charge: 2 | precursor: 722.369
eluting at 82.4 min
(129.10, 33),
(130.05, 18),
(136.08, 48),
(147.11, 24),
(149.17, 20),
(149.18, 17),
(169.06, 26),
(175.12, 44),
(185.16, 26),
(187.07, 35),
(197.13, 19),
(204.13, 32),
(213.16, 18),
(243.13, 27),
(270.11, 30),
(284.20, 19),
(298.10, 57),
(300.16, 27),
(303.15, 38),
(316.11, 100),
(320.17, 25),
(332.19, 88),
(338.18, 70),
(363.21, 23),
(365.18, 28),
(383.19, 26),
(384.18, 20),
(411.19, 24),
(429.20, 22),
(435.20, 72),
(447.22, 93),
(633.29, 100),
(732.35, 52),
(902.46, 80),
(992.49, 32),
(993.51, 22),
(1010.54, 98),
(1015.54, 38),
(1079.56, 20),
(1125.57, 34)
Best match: EGEILGLVGEN[Deamidated]GAGK, 99%
Mods: deamidation on N11 | Molecular formula: C61H102N16O24 | Monoisotopic mass: 1442.7253 Da | Bonds covered: 10 of 14 | Protein: ABC transporter, ATP-binding protein (rbsA, D5RDK3) | Residues: 30-44 | Species: Fusobacterium nucleatum | Observed mass: 1442.723 Da
What each peak is:
129.10: y1-18
147.11: y1
169.06: b2-18
185.16: internal LV-28
187.07: b2
204.13: y2
213.16: internal LV
243.13: internal EI
284.20: internal ILG
298.10: b3-18
300.16: internal GEI
316.11: b3
332.19: y4
411.19: b4-18
429.20: b4
447.22: y5
633.29: y7
732.35: y8
902.46: y10
1015.54: y11

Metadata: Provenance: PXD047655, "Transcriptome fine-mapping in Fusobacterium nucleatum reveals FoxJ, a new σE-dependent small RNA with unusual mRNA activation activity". Organism of origin: Fusobacterium nucleatum subsp. nucleatum ATCC 23726. Sample details: strain: ATCC 23726; material: cells; genome: NZ_CP028109.1. Digestion: trypsin. Spectra were recorded on Orbitrap Fusion using HCD fragmentation.